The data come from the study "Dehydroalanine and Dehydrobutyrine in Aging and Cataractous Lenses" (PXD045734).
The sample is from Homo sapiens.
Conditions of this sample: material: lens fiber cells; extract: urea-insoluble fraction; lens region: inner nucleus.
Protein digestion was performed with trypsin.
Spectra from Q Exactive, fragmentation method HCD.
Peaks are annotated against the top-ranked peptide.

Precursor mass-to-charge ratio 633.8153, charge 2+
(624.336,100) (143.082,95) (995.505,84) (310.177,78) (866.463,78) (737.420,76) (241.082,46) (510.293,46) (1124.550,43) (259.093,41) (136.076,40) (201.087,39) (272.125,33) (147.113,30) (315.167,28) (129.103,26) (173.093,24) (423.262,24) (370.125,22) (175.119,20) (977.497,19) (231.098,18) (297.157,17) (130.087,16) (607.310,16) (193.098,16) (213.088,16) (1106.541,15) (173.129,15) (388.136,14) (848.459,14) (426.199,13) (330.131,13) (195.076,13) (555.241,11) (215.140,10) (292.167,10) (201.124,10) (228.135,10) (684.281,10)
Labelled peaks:
ion	m/z
y1-H2O	129.103
y1-NH3	130.087
imm(Y)	136.076
b2	143.082
y1	147.113
int(AE-CO)	173.093
int(SL-CO)	173.129
int(AE)	201.087
int(SL)	201.124
int(IN)	228.135
int(EE-CO)	231.098
int(EE-H2O)	241.082
int(EE)	259.093
b3	272.125
y2-H2O	292.167
int(INS-H2O)	297.157
y2	310.177
int(INS)	315.167
int(AEE)	330.131
int(EEE-H2O)	370.125
int(EEE)	388.136
y3	423.262
y4	510.293
y5-NH3	607.310
y5	624.336
y6	737.420
y7-H2O	848.459
y7	866.463
y8-H2O	977.497
y8	995.505
y9-H2O	1106.541
y9	1124.550
Potential peptides:
1) AAEEEINSLYK, probability 99%
PTMs: none | Calculated monoisotopic mass: 1265.6139 Da | Error: +1.7 ppm | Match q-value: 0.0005 | Source protein: Phakinin (BFSP2, Q13515) | Protein's organism: Homo sapiens | Order taken from the database: none